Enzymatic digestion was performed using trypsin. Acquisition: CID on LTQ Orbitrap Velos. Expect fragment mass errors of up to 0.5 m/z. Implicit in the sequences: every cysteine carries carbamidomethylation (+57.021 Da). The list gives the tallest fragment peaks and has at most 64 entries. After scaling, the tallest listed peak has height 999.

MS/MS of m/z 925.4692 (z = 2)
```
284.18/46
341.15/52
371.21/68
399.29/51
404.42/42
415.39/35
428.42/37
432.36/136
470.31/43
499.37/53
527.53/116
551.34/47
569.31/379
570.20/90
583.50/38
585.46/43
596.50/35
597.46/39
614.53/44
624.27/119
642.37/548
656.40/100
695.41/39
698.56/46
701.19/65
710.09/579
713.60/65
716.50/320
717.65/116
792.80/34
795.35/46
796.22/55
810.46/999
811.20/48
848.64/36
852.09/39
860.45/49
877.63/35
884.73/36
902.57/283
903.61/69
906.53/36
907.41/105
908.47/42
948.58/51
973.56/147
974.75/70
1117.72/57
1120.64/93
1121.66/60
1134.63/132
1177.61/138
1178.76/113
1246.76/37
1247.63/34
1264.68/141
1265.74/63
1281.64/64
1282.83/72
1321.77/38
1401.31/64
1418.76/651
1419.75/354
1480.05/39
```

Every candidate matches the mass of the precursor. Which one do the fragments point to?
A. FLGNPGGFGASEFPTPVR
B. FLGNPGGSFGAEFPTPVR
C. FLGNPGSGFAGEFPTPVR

Which one? C, FLGNPGSGFAGEFPTPVR.

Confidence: high
Labelled peaks: y(3) 371.21, a(4) 404.42, b(4)-NH3 415.39, b(4) 432.36, y(5)-H2O 551.34, y(5) or b(6)-NH3 569.31, b(7)-NH3 656.40, y(14)^2+ 710.09, y(6) 716.50, y(6) 13C 717.65, y(17)^2+ 852.09, b(9)-NH3 860.45, y(8) 902.57, y(8) 13C 903.61, b(10) 948.58, y(9) 973.56, y(9) 13C 974.75, y(10) 1120.64, y(10) 13C 1121.66, b(12) 1134.63, y(11) 1177.61, y(11) 13C 1178.76, y(12)-H2O 1246.76, y(12) 1264.68, y(12) 13C 1265.74, b(13) 1281.64, y(13) 1321.77, y(14) 1418.76, y(14) 13C 1419.75